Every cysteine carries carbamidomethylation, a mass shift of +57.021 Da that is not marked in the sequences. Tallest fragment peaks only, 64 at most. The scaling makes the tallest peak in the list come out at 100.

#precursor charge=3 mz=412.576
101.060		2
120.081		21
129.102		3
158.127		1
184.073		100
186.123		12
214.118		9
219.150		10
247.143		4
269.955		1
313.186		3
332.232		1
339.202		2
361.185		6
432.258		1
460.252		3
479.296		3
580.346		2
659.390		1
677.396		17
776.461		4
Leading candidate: FVNVVPTFGKK
Estimated confidence: very strong, 99%
Also possible: none in contention
Modified residues: none
Monoisotopic mass: 1234.7074 Da
Bonds covered: 7 of 10
Source protein: Ubiquitin-like FUBI-ribosomal protein eS30 fusion protein (FAU, P62861)
Position in protein: 116-126
Taxon: Homo sapiens
Observed mass: 1234.706 Da
Order not fixed by the main ion series: F1-V2, G9-K11
Identified fragments: imm(F) = 120.081, y1-H2O = 129.102, a2 = 219.150, b2 = 247.143, internal VNV = 313.186, y3 = 332.232, y6++ = 339.202, b3 = 361.185, a4 = 432.258, b4 = 460.252, y4 = 479.296, y5 = 580.346, y6-H2O = 659.390, y6 = 677.396, y7 = 776.461

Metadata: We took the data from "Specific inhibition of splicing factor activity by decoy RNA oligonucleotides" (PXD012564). Material from Homo sapiens was analysed. Conditions of this sample: strain: HEK293; material: nuclear extract; extract: biotinylated RNA oligonucleotide pull-down. The peptides result from digestion with trypsin. Tandem mass spectra were obtained on Q Exactive. Where isotope peaks gave a fragment's charge, it was converted to its singly charged m/z.